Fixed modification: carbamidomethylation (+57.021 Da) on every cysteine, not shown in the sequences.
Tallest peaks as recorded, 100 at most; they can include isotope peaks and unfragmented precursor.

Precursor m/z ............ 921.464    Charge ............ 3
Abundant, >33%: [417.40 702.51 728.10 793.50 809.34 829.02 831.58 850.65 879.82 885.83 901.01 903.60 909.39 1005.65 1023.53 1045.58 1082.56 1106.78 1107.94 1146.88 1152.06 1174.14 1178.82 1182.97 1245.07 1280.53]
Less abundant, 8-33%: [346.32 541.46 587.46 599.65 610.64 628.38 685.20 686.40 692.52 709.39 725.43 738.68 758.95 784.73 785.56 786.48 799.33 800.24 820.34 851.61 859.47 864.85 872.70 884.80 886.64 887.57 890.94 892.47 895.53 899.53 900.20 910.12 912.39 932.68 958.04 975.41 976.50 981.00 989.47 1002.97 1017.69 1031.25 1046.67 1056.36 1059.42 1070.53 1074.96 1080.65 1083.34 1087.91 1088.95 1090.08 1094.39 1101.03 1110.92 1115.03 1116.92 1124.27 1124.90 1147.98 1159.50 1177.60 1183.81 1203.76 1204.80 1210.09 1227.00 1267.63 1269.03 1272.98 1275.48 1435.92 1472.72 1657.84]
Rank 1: no confident match
Observed mass: 2761.370 Da

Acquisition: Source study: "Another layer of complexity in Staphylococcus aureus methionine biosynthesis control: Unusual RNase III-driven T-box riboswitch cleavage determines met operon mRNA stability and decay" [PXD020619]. In terms of species, the sample is from Staphylococcus aureus subsp. aureus str. Newman. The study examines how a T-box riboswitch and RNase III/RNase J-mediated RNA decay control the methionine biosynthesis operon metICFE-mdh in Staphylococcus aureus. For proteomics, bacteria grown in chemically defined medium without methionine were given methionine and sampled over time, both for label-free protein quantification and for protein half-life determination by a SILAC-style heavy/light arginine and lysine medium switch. Experimental condition: strain: Newman; material: cells; medium: chemically defined medium without methionine; treatment: methionine addition after methionine deprivation; dose: 10 mM methionine; time: 60 min after methionine addition; method: Orbitrap Elite, label-free. Protease: trypsin. Peptide fragmentation: CID. Expect fragment mass errors of up to 0.5 m/z.